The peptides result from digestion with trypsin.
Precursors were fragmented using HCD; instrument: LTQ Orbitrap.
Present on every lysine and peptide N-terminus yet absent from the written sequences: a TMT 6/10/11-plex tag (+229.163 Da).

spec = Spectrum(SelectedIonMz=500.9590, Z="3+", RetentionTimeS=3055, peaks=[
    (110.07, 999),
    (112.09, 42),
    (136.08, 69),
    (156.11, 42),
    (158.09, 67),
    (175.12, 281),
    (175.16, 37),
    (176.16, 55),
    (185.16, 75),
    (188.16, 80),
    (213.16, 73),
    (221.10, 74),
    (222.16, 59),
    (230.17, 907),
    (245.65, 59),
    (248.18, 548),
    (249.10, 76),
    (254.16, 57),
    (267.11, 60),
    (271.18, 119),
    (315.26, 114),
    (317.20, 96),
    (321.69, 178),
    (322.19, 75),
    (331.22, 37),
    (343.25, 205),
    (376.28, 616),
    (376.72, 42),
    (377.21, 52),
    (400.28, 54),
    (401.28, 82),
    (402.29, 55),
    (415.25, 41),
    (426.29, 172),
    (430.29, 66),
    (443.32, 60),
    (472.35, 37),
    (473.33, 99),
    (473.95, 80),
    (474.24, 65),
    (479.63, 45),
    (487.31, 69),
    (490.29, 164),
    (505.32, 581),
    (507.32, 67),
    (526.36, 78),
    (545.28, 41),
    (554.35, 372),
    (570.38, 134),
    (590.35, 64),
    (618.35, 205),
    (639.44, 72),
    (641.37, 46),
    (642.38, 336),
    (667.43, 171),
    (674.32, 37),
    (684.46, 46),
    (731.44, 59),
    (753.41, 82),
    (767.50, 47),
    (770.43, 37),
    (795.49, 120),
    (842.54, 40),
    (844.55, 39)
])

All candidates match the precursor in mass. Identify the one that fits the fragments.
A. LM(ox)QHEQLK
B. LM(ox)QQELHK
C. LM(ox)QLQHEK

(C)

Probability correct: 99%
Annotated peaks: {"imm(H)": 110.07, "cleaved tag": 230.17, "int. HE-18": 249.10, "int. HE": 267.11, "a1": 315.26, "y3^2+": 321.69, "b1": 343.25, "y1": 376.28, "y4-18^2+": 376.72, "y4-17^2+": 377.21, "b2-64": 426.29, "precursor-64^3+": 479.63, "y2-18": 487.31, "b2": 490.29, "y2": 505.32, "b3-64": 554.35, "a3": 590.35, "b3": 618.35, "y3": 642.38, "b4-64": 667.43, "b4": 731.44, "y4-17": 753.41, "y4": 770.43, "b5-64": 795.49}